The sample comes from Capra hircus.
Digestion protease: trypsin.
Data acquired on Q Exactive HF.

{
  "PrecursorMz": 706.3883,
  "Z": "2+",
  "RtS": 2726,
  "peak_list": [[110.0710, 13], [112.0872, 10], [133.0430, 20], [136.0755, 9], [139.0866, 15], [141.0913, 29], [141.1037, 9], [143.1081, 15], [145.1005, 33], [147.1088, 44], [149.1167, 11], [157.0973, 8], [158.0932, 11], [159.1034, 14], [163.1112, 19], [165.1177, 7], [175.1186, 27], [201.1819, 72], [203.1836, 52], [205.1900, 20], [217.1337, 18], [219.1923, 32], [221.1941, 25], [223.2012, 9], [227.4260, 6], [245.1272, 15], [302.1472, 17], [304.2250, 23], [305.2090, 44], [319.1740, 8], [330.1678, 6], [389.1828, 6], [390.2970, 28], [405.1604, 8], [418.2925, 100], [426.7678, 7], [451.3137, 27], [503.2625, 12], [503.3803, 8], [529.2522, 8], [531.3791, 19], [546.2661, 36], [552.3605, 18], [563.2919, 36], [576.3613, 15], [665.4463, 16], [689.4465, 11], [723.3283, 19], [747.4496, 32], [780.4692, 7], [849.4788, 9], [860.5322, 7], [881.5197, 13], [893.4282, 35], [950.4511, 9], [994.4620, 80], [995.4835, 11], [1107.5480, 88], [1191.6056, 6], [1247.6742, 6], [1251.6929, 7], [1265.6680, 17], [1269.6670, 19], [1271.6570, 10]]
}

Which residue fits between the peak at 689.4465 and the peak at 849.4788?
The separation is 160.0323, consistent with cysteine (C) with carbamidomethylation at residue mass 160.0306.

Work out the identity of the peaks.
y1 (175.1186); y3 (319.1740); y5 (563.2919); y6 (723.3283); y8 (893.4282); y9 (994.4620); b1 (418.2925); b3 (576.3613); b4 (689.4465); b5 (849.4788); y1-NH3 (158.0932); y2-NH3 (245.1272); y3-NH3 (302.1472); y5-NH3 (546.2661); a1 (390.2970); internal-PFGS (389.1828); internal-C[+57.0215]PF (405.1604); immonium R-NH3 (112.0872); immonium C(cam) (133.0430)

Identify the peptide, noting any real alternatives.
[+304.2054]-ITGLC[+57.0215]PFGSR, almost certain, 99%

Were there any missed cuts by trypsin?
Zero missed sites.

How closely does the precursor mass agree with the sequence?
The calculated value is m/z 706.3871, and the resulting error is +1.7 ppm.

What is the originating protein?
E3 ubiquitin-protein ligase TRIM56 (A0A8C2RM80), residues 531 to 540; number of other genes with the same peptide: 1.

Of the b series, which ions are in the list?
b1, b3, b4 and b5.